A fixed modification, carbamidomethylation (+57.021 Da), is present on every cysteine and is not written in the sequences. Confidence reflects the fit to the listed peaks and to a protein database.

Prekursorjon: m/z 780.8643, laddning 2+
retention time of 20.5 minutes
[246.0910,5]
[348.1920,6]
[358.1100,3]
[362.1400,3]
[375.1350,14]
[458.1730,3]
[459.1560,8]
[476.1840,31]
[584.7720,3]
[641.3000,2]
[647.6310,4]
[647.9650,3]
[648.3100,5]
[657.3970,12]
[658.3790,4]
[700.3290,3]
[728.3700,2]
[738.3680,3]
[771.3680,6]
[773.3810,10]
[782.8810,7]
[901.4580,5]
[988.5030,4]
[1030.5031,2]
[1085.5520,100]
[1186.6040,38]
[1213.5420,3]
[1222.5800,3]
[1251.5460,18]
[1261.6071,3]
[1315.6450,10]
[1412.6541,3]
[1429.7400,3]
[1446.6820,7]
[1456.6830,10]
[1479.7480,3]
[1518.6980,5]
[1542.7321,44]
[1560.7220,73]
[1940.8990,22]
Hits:
* NMETPSEDPLVNSK | 0.99
PTMs: none
Intensity explained: 66%
Bond coverage: 8 of 13
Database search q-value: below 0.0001
Order not fixed by the main ion series: E7-D8, P9-V11, N12-K14
Marked peaks:
m/z 246.0910: b2
m/z 348.1920: y3
m/z 358.1100: b3-NH3
m/z 362.1400: internal MET
m/z 375.1350: b3
m/z 458.1730: b4-H2O
m/z 459.1560: b4-NH3
m/z 476.1840: b4
m/z 657.3970: y6
m/z 901.4580: y8
m/z 988.5030: y9
m/z 1085.5520: y10
m/z 1186.6040: y11
m/z 1213.5420: b11
m/z 1315.6450: y12
m/z 1446.6820: y13
m/z 1560.7220: p

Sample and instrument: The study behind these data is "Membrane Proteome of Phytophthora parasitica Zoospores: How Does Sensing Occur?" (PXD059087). The sample was prepared from Phytophthora nicotianae. Experimental condition: material: zoospore flagella membrane fraction; time: zoospore stage; medium: V8 liquid medium, then 2% water agar for 7 days, zoospores released in water; extract: membrane-enriched (Mem-PER), SDS-PAGE gel band in-gel tryptic digest. Proteins were proteolysed with trypsin. Source instrument: timsTOF Pro.